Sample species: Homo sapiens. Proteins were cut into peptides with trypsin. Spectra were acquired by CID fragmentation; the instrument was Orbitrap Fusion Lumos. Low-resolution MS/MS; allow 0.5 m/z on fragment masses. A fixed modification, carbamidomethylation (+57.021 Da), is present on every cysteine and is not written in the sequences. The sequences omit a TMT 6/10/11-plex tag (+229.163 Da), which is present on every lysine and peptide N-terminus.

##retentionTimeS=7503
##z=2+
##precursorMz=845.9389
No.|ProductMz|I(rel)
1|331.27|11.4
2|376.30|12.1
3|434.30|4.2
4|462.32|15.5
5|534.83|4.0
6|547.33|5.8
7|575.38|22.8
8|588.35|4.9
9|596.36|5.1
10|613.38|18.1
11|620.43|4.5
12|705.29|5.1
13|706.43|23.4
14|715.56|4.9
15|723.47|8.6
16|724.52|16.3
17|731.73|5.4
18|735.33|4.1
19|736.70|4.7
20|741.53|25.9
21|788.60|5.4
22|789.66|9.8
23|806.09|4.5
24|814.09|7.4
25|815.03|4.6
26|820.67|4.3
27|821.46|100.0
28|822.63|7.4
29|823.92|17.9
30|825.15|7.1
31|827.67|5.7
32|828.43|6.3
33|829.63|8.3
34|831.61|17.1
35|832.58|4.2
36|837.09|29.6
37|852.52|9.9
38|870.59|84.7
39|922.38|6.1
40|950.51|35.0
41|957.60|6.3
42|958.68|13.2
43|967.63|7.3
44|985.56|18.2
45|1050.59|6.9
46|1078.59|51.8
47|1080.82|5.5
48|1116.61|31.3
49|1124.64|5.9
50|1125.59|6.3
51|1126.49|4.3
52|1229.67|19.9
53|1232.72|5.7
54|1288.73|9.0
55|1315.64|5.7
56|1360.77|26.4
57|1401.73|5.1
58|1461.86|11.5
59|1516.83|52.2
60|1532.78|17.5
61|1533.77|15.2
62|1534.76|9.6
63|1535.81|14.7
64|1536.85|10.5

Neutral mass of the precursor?
Subtract 1.00728 from the m/z and multiply the result by 2: 1689.863 Da.

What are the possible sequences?
TMLMDEQPLLDR
Certainty: 0.99

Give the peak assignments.
331.27 b1; 434.30 a2; 462.32 b2; 547.33 a3; 575.38 b3; 596.36 y5-NH3; 613.38 y5; 706.43 b4; 723.47 y6-H2O; 724.52 y6-NH3; 741.53 y6; 821.46 b5; 822.63 b5 isotope; 837.09 p-H2O++; 852.52 y7-H2O; 870.59 y7; 950.51 b6; 967.63 y8-H2O; 985.56 y8; 1050.59 a7; 1078.59 b7; 1116.61 y9; 1229.67 y10; 1288.73 b9; 1360.77 y11; 1401.73 b10; 1516.83 b11

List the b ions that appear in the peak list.
b1, b2, b3, b4, b5, b6, b7, b9, b10 and b11.

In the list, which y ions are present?
y5, y6, y7, y8, y9, y10 and y11.

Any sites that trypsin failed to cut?
None.